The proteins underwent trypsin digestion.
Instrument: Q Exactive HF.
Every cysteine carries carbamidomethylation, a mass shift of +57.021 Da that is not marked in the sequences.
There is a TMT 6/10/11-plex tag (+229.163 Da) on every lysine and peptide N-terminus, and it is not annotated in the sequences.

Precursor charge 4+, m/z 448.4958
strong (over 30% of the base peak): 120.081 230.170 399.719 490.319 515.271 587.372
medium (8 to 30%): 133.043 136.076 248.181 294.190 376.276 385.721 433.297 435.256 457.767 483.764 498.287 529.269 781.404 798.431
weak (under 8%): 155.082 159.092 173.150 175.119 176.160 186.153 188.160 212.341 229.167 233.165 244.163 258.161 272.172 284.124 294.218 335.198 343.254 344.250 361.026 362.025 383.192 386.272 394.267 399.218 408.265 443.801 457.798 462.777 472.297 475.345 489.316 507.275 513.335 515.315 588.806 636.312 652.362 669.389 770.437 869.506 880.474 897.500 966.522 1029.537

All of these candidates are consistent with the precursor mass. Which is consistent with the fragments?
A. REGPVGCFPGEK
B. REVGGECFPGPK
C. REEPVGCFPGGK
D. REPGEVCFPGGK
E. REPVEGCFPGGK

D

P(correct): 99%
Fragment annotation:
immonium F: 120.081
b5^2: 399.719
y3: 490.319
intact tag: 230.170
y4: 587.372
y1: 376.276
y2: 433.297
immonium C(cam): 133.043
b5: 798.431
b7^2: 529.269
y4^2: 294.190
b5-NH3: 781.404
b2-NH3: 498.287
b4^2: 335.198
internal PG: 155.082
a5: 770.437
b4-NH3: 652.362
b6: 897.500
b2: 515.315
internal EPG: 284.124
b1: 386.272
b2^2: 258.161
b6-NH3: 880.474
b4: 669.389
a6: 869.506
internal PGEV: 383.192